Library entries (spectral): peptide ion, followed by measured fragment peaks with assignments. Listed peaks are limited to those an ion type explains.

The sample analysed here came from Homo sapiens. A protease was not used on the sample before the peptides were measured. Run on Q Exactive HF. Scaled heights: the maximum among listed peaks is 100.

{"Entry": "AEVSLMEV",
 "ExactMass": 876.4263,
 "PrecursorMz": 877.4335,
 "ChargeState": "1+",
 "mz": [201.087,229.119,300.156,369.178,374.176,378.171,387.189,461.208,472.278,482.262,491.255,500.273,560.277,578.288,603.320,613.304,631.314,677.356,742.346,760.358],
 "height": [31,14,35,43,11,32,31,28,45,100,11,63,23,17,16,35,64,11,27,60],
 "ann": ["b2","y2-H2O","b3","b4-H2O","internal LME","y3","b4","internal SLME","a5","b5-H2O","y4","b5","y5-H2O","y5","a6","b6-H2O","b6","y6","b7-H2O","b7"]}
Conf.: 0.99